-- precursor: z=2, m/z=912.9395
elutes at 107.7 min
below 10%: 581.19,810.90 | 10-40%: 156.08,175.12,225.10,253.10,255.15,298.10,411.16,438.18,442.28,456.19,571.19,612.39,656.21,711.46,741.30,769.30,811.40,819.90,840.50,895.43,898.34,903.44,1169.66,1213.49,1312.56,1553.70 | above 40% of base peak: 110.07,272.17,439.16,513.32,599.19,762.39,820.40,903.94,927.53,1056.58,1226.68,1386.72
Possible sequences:
* GQ[Deamidated]DHC[Carbamidomethyl]GIESEVVAGIPR [99%]
Monoisotopic mass: 1823.8472 Da; Share of listed intensity explained: 94%; Taxon: Homo sapiens; Precursor neutral mass: 1823.864 Da
Assignments:
ion	m/z
y1	175.12
y2	272.17
y4	442.28
y5	513.32
y6	612.39
y7	711.46
y8	840.50
y9	927.53
y10	1056.58
y11	1169.66
y12	1226.68
y13	1386.72
y14^2	762.39
y15^2	819.90
b4	439.16
b5	599.19
b6	656.21
b7	769.30
b8	898.34
b11	1213.49
b12	1312.56
b15	1553.70
y2-NH3	255.15
y15-H2O^2	810.90
b5-H2O	581.19
a4	411.16
a5	571.19
a7	741.30
p-H2O^2	903.94
internal DH-CO	225.10
internal DH	253.10
internal HC[Carbamidomethyl]	298.10
imm. H	110.07
y15-H2O^2 iso1	811.40
y15^2 iso1	820.40

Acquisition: The sample is from Homo sapiens. Experimental condition: method: Q Exactive, LC-MS/MS. Proteins were cut into peptides with trypsin. The fragmentation method was HCD.